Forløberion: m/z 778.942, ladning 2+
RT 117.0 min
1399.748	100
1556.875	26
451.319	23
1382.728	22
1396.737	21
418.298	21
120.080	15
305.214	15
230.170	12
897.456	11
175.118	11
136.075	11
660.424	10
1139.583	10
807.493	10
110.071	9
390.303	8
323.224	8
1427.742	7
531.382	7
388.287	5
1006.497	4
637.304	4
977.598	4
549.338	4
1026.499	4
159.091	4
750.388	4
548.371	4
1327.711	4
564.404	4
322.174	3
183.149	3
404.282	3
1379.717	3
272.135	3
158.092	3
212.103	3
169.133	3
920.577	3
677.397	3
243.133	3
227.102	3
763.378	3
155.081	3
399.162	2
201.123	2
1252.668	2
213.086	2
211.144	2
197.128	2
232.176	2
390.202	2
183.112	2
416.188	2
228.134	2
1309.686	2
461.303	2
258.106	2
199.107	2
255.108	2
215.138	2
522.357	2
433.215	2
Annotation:
* 120.080 = immonium F
* 158.092 = y1-NH3+
* 175.118 = y1+
* 272.135 = y2-NH3+
* 305.214 = tag ion
* 390.202 = internal LEF
* 390.303 = a1+
* 416.188 = y4-NH3+
* 418.298 = b1+
* 433.215 = y4+
* 531.382 = b2+
* 637.304 = y6+
* 660.424 = b3+
* 750.388 = y7+
* 807.493 = b4+
* 897.456 = y8+
* 920.577 = b5+
* 977.598 = b6+
* 1026.499 = y9+
* 1139.583 = y10+
* 1556.875 = parent+
Candidates, best first:
1. (+304.21)-LLEFIGFSGNR	confident
Chemical formula: C66[13C]7H114N16[15N]2O19
Monoisotopic mass: 1555.8683 Da
Cleavages seen: 8 of 10
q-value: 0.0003
Protein: Tetratricopeptide repeat protein 39B (Ttc39b, Q8BYY4)
Organism: Mus musculus
Observed mass: 1555.869 Da
Order not fixed by the main ion series: S8-N10

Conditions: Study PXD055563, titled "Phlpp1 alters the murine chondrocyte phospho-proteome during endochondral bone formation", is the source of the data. Sample: Mus musculus. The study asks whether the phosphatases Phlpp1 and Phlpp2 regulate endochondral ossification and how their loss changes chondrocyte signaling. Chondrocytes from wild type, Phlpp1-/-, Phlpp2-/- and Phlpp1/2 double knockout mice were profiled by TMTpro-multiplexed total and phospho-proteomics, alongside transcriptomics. Sample conditions: material: chondrocytes; extract: total protein (unenriched); fraction: 03. The proteins underwent trypsin digestion. Source instrument: Orbitrap Fusion Lumos.